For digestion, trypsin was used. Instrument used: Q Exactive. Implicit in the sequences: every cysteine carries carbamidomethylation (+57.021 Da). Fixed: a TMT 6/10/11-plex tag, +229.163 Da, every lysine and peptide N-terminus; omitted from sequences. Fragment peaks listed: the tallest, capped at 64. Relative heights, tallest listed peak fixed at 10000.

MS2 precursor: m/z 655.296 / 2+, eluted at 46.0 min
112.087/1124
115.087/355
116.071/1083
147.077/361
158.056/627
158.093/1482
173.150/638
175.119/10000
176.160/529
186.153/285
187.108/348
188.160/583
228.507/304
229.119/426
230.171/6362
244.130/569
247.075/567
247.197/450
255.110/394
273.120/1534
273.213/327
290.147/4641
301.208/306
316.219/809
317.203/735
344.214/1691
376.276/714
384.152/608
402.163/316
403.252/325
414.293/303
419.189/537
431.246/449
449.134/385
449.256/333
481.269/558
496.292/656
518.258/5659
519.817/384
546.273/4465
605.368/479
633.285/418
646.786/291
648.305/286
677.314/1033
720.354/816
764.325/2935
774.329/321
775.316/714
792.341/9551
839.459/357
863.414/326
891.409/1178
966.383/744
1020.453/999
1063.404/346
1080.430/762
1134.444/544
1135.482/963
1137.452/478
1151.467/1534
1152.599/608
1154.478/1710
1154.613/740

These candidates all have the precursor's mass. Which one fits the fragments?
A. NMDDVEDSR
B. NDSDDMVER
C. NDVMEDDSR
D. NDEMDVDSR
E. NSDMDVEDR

Answer: E
Matches among the b and y ions: 4 for A, 6 for B, 4 for C, 4 for D and 15 for E.

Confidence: 99%
Fragment ions: 112.087 = immonium R-NH3, 158.093 = y_1-NH3, 175.119 = y_1, 229.119 = int(VE), 230.171 = intact tag, 247.075 = int(DM), 273.120 = y_2-NH3, 290.147 = y_2, 316.219 = a_1, 344.214 = b_1, 402.163 = y_3-NH3, 403.252 = a_2, 419.189 = y_3, 431.246 = b_2, 449.134 = int(SDMD), 518.258 = y_4, 546.273 = b_3, 633.285 = y_5, 646.786 = precursor-NH3 2+, 677.314 = b_4, 764.325 = y_6, 774.329 = b_5-H2O, 775.316 = b_5-NH3, 792.341 = b_5, 863.414 = a_6, 891.409 = b_6, 966.383 = y_8, 1020.453 = b_7, 1135.482 = b_8